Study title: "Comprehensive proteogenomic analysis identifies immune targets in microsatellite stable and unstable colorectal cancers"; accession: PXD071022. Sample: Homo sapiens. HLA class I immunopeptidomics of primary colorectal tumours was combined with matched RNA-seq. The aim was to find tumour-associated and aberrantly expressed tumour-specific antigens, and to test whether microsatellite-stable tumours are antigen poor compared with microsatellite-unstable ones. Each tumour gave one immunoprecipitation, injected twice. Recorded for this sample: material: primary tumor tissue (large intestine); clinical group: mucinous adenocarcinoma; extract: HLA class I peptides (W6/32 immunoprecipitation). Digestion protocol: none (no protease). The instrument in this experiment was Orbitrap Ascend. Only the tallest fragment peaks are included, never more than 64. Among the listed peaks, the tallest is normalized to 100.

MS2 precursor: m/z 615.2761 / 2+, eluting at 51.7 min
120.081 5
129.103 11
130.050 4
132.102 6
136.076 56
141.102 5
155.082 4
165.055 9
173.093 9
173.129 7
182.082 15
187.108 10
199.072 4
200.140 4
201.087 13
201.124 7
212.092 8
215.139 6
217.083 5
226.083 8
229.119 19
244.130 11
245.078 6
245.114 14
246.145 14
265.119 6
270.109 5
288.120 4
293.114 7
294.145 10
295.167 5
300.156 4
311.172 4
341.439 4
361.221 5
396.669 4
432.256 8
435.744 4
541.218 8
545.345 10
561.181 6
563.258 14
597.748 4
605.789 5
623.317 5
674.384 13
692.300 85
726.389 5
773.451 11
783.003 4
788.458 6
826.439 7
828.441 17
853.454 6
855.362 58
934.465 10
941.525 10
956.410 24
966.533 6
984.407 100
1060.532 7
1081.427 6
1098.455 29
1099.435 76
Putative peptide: REYNEYENI
Est. probability: 0.99
Could also be: none
Modifications: none
Chemical formula: C53H76N14O20
Calculated monoisotopic mass: 1228.5360 Da
Error: +1.3 ppm
Bond coverage: 5 of 8
Protein: Zinc finger protein Aiolos (IKZF3, Q9UKT9)
Protein positions: 91-99
Protein's organism: Homo sapiens
Residues the ladder does not order: R1-N4
Labelled peaks: 132.102: y1; 246.145: y2; 563.258: b4; 692.300: b5; 855.362: b6; 984.407: b7; 1098.455: b8; 229.119: y2-NH3; 1081.427: b8-NH3; 541.218: b8-NH3++; 956.410: a7; 265.119: EY-CO internal; 293.114: EY internal; 136.076: imm Y